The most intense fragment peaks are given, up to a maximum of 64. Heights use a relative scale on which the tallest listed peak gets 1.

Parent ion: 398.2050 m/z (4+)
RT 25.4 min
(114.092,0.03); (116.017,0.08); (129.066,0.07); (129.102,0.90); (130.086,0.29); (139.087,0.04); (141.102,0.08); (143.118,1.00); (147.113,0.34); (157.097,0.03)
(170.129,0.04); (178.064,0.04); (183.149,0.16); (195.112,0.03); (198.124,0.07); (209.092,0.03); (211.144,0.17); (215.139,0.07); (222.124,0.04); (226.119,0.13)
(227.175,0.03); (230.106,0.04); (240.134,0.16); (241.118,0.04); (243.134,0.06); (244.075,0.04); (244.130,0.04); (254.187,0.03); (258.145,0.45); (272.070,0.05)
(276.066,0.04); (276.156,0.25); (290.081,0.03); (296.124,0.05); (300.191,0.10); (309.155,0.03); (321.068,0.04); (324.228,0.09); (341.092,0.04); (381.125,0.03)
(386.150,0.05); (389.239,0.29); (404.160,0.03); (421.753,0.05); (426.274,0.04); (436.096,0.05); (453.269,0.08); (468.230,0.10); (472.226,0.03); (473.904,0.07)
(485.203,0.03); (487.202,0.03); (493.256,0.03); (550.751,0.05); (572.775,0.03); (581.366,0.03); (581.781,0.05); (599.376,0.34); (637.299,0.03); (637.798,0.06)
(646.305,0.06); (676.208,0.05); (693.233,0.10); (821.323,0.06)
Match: [+57.0215]-LKEC[+57.0215]C[+57.0215]DKPLLEK - 70%; else LK[+57.0215]EC[+57.0215]C[+57.0215]DKPLLEK - 5%
The site of the modification is ambiguous.
Observed mass: 1588.791 Da
What each peak is for the leading candidate: 129.102 (y1-H2O) | 130.086 (y1-NH3) | 141.102 (b2-H2O++) | 143.118 (a1) | 147.113 (y1) | 183.149 (int PL-CO) | 211.144 (int PL) | 215.139 (int LE-CO) | 227.175 (int LL) | 243.134 (int LE) | 244.130 (int DK) | 258.145 (y2-H2O) | 272.070 (int EC[+57.0215]-H2O) | 276.066 (int C[+57.0215]D) | 276.156 (y2) | 290.081 (int EC[+57.0215]) | 300.191 (y5++) | 321.068 (int C[+57.0215]C[+57.0215]) | 324.228 (int PLL) | 389.239 (y3) | 404.160 (int C[+57.0215]DK) | 421.753 (y7++) | 436.096 (int C[+57.0215]C[+57.0215]D) | 453.269 (int PLLE) | 473.904 (y11+++) | 493.256 (y8-NH3++) | 572.775 (y9-H2O++) | 581.366 (y5-H2O) | 581.781 (y9++) | 599.376 (y5) | 637.299 (y10-H2O++) | 637.798 (y10-NH3++) | 646.305 (y10++)

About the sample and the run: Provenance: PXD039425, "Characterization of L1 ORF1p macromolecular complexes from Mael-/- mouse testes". Material from Mus musculus was analysed. Anti-ORF1p antibody on Dynabeads M-270 Epoxy, testis extracts; beads dissolved in SDS/DTT, in-solution trypsin digestion, desalting; nanoLC (UltiMate 3000, PicoFrit C18, 3-36% acetonitrile) on Q Exactive; Proteome Discoverer SEQUEST, PSM counts. Experimental condition: strain: C57BL/6; material: testis extract; genotype: Mael knockout; time: 3 months of age; treatment: anti-ORF1p immunoprecipitation; extract: 300 mM KCl wash; rnase treatment: none. The protein sample was treated with trypsin for digestion. Instrument: Q Exactive (fragmentation by HCD).